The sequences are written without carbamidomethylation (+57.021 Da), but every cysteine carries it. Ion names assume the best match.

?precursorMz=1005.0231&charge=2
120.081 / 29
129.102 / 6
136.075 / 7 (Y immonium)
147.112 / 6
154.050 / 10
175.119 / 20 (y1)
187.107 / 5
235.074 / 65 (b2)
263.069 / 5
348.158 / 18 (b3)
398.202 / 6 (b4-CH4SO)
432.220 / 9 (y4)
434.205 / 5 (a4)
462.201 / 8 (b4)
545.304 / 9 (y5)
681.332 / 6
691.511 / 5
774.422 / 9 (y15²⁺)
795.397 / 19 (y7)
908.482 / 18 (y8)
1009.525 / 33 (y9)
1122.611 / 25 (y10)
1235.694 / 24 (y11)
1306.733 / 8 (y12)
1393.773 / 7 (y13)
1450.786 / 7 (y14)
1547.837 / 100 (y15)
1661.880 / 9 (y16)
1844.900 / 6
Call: SM(ox)LNPGSALLTLSYLGAER, secure
Modified residues: oxidation on M2 | Theoretical neutral mass: 2008.0299 Da | Precursor error: +0.9 ppm | Matched intensity: 84% | Neutral mass: 2008.032 Da | Residues the ladder does not order: S1-M2, S13-Y14, G16-E18

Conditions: Protein cleavage by trypsin. Spectra from Q Exactive HF.